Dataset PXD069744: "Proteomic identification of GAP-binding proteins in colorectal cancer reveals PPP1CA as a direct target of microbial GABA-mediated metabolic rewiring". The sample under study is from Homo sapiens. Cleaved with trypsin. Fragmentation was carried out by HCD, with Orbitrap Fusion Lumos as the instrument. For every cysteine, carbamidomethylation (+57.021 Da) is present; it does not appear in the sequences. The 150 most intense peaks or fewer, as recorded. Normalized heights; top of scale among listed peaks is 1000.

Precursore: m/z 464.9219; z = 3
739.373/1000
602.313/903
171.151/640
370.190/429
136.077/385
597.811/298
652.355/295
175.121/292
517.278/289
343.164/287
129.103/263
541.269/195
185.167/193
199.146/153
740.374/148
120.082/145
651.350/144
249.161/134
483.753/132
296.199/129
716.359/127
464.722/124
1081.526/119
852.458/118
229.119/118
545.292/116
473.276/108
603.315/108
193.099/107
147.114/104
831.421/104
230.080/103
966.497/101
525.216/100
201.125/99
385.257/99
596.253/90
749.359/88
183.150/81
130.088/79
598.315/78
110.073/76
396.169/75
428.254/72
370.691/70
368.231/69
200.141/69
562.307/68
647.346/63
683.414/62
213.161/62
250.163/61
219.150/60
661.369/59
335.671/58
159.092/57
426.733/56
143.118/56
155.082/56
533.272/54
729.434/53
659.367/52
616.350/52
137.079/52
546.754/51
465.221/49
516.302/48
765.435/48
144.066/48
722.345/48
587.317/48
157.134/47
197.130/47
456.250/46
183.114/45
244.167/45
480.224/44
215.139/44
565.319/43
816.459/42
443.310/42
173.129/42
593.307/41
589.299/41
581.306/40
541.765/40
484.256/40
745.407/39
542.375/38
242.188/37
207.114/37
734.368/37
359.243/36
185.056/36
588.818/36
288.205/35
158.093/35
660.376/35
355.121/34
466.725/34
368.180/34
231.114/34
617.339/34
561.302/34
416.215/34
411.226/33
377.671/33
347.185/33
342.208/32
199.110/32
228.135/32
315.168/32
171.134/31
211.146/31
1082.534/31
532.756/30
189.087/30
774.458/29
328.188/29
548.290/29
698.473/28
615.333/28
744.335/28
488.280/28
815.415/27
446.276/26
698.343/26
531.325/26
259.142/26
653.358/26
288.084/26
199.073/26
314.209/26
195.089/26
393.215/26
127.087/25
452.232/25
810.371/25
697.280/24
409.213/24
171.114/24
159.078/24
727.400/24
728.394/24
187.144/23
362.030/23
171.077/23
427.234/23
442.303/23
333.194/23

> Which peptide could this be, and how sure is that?
VVLDNIHGCPLR (confidence 0.99)

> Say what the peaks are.
immonium H = 110.07; y1-NH3 = 158.09; a2 = 171.15; y1 = 175.12; int PL-CO = 183.15; int VL-CO = 185.17; int HG = 195.09; b2 = 199.15; int NI-CO = 200.14; int LD-CO = 201.13; int PL = 211.15; int VL = 213.16; int NI = 228.14; int LD = 229.12; int DN = 230.08; y2 = 288.21; int VLD = 328.19; int LDN = 343.16; int HGC = 355.12; y3-NH3 = 368.23; y6++ = 370.19; y6++ isotope = 370.69; y3 = 385.26; y7++ = 426.73; y7++ isotope = 427.23; int LDNI = 456.25; int DNIH = 480.22; y8++ = 483.75; y8++ isotope = 484.26; y9-NH3++ = 532.76; y9++ = 541.27; y4 = 545.29; y10-NH3++ = 589.30; y10++ = 597.81; y10++ isotope = 598.32; y5 = 602.31; y5 isotope = 603.32; y11++ = 647.35; y6-NH3 = 722.35; y6 = 739.37; y6 isotope = 740.37; y7 = 852.46; y8 = 966.50; y9 = 1081.53; y9 isotope = 1082.53

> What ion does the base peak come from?
Ion y6 is the peak at m/z 739.373: the last 6 residues (HGCPLR), charge 1+.